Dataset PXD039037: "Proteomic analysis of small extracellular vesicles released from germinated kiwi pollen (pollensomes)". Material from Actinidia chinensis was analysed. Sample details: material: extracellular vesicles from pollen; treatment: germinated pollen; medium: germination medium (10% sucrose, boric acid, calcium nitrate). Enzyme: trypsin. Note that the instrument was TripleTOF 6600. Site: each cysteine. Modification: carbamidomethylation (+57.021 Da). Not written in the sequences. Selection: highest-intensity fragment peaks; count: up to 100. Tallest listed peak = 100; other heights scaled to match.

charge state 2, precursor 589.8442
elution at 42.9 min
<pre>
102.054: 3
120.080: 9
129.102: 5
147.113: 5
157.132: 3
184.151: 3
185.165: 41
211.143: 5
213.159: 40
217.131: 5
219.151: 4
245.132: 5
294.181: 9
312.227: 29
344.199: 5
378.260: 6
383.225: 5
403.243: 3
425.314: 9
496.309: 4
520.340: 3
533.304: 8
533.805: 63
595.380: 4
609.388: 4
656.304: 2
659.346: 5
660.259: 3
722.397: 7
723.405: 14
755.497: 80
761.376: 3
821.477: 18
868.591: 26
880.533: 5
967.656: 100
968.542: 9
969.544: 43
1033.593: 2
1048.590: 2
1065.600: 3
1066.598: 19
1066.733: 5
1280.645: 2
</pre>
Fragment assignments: y1 = 147.11 | y2 = 294.18 | y4 = 520.34 | y6 = 722.40 | y7 = 821.48 | y8 = 968.54 | y9 = 1065.60 | y9²⁺ = 533.30 | b2 = 211.14 | b6 = 659.35 | y1-H2O = 129.10 | y9-NH3 = 1048.59 | F immonium = 120.08
Call: IPFVSDLIFK
Estimated probability: 90%
Other contenders: none found
Formula: C59H91N11O14; Explained intensity: 14%; Bond coverage: 7 of 9; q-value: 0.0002; From protein: Inosine-5'-monophosphate dehydrogenase (CEY00_Acc33494, A0A2R6PJV0); Protein's organism: Actinidia chinensis; Observed mass: 1177.674 Da